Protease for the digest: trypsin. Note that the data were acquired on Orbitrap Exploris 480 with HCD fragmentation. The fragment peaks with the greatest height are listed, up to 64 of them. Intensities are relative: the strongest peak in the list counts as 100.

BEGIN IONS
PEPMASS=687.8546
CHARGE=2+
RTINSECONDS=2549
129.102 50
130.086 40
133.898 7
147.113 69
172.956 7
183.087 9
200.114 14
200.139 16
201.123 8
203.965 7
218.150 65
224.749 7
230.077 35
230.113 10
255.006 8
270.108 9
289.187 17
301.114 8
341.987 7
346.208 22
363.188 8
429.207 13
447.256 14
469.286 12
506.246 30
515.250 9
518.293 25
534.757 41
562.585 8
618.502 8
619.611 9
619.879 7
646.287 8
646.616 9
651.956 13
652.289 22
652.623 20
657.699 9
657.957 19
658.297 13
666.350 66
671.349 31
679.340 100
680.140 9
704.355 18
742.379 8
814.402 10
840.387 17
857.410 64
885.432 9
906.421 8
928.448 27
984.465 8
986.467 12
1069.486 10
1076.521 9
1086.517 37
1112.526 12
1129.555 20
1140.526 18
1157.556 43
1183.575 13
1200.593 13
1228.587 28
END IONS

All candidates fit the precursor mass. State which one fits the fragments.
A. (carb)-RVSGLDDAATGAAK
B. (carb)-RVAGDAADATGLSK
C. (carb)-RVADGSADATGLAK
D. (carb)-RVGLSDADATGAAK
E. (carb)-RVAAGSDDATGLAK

D, which is (carb)-RVGLSDADATGAAK. The b and y ion matches total 17 for A, 4 for B, 6 for C, 20 for D and 6 for E.

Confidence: 85%
Peak labels:
ion	m/z
y1-H2O	129.102
y1-NH3	130.086
y1	147.113
b1	200.114
y2-H2O	200.139
y2-NH3	201.123
y2	218.150
int. ATG	230.113
y3	289.187
y4	346.208
b8^2	429.207
y5	447.256
b4	469.286
b10-H2O^2	506.246
b10^2	515.250
y6	518.293
b11-H2O^2	534.757
b6	671.349
parent-NH3^2	679.340
y8	704.355
b7	742.379
b8-NH3	840.387
b8	857.410
y10	906.421
b9	928.448
b11-NH3	1069.486
y12	1076.521
b11	1086.517
a12	1129.555
b12-NH3	1140.526
b12	1157.556
a13	1200.593
b13	1228.587